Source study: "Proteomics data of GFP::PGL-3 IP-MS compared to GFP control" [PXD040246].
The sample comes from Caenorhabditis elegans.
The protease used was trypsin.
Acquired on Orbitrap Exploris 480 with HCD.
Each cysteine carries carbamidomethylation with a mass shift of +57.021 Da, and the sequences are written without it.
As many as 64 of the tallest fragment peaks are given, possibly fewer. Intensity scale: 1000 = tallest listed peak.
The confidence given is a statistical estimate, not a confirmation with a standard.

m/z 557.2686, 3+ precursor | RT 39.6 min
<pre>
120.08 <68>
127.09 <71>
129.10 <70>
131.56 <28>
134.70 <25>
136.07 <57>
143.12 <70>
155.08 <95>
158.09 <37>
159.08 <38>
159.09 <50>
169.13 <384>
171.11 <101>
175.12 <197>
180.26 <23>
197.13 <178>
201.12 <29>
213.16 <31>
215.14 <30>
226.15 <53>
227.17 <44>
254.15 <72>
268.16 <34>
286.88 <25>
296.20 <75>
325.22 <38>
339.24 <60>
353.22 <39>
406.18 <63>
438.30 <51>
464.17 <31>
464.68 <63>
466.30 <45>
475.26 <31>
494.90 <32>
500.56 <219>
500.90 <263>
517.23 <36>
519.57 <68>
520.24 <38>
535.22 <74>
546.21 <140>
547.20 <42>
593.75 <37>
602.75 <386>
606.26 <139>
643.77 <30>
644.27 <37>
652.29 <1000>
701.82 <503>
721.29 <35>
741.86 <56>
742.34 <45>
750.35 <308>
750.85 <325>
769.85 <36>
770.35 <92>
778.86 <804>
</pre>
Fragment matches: 175.12 (y1+ +R) | 406.18 (y3+ +CA) | 535.22 (y4+ +E) | 606.26 (y5+ +A) | 464.68 (y8++ +GQD[Cation:Na]) | 546.21 (y9++ +Y) | 602.75 (y10++ +I) | 652.29 (y11++ +V) | 701.82 (y12++ +V) | 750.35 (y13++ +P) | 500.56 (y13+++) | 778.86 (y14++ +G) | 171.11 (b2+ +LG) | 268.16 (b3+ +P) | 466.30 (b5+ +VV) | 158.09 (y1-NH3+) | 593.75 (y10-H2O++) | 643.77 (y11-NH3++) | 769.85 (y14-H2O++) | 770.35 (y14-NH3++) | 143.12 (a2+) | 438.30 (a5+) | 127.09 (internal GP-CO) | 155.08 (internal GP) | 169.13 (internal PV-CO) | 197.13 (internal PV) | 213.16 (internal VI) | 254.15 (internal GPV) | 296.20 (internal PVV) | 353.22 (internal GPVV) | 136.07 (imm(Y)) | 500.90 (y13+++ isotope) | 644.27 (y11-NH3++ isotope) | 750.85 (y13++ isotope)
Putative peptide: LGPVVIYGQDAECAR and a sodium ion in place of a proton (+21.982 Da), position not fixed by the fragments
Estimated confidence: good, 90%
Competing matches: nothing close
Neutral mass: 1668.784 Da